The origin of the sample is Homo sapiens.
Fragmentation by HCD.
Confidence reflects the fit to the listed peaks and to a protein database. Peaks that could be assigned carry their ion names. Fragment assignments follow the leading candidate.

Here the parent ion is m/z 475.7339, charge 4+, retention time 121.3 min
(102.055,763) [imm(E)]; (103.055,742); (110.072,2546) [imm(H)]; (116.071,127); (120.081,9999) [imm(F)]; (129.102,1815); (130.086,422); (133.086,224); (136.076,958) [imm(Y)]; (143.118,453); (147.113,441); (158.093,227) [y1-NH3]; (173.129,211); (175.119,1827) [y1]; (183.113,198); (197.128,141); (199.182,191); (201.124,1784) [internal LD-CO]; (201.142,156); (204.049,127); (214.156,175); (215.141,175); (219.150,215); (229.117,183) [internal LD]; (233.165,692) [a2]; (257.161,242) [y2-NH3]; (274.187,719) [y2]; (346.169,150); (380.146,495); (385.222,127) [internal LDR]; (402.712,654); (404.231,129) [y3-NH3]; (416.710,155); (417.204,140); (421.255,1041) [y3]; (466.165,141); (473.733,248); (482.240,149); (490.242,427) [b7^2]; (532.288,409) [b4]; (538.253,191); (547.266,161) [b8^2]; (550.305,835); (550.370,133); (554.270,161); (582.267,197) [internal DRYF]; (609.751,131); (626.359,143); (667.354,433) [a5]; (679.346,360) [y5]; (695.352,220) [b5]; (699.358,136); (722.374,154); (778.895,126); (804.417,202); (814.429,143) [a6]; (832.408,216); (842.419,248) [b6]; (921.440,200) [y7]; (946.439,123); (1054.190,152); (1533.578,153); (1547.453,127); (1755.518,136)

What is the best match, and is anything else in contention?
FLDRYFHNQEEFVR
Reliability: very high